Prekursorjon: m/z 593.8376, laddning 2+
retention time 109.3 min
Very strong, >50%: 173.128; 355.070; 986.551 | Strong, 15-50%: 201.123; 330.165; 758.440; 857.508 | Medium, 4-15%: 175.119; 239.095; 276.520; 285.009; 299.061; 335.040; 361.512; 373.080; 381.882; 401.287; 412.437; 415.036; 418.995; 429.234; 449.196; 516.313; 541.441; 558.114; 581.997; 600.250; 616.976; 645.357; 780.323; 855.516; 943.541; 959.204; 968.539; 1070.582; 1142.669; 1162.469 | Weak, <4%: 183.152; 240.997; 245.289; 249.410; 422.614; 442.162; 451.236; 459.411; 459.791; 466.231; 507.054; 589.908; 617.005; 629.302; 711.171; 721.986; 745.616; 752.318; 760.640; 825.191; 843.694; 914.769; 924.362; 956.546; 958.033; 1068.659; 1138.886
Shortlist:
1. TVEVLEDLLR (confident, 99%)
Elemental formula: C52H91N13O18
Calculated mass: 1185.6605 Da
Mass error: +0.1 ppm
Species: Chlamydomonas reinhardtii
Measured neutral mass: 1185.661 Da
Matched peaks: [(173.13, "a2"), (175.12, "y1"), (201.12, "b2"), (330.17, "b3"), (401.29, "y3"), (429.23, "b4"), (516.31, "y4"), (645.36, "y5"), (758.44, "y6"), (857.51, "y7"), (968.54, "y8-H2O"), (986.55, "y8")]

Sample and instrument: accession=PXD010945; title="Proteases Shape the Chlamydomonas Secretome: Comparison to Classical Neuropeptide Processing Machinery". The sample was sourced from Chlamydomonas reinhardtii. Soluble mating secretome separated by SDS-PAGE, gel slices in-gel digested with trypsin; nanoUPLC C18 reversed-phase, 3-35% acetonitrile gradient, Orbitrap Fusion DDA; Mascot search. The enzyme used for digestion was trypsin. MS/MS acquired on Orbitrap Fusion.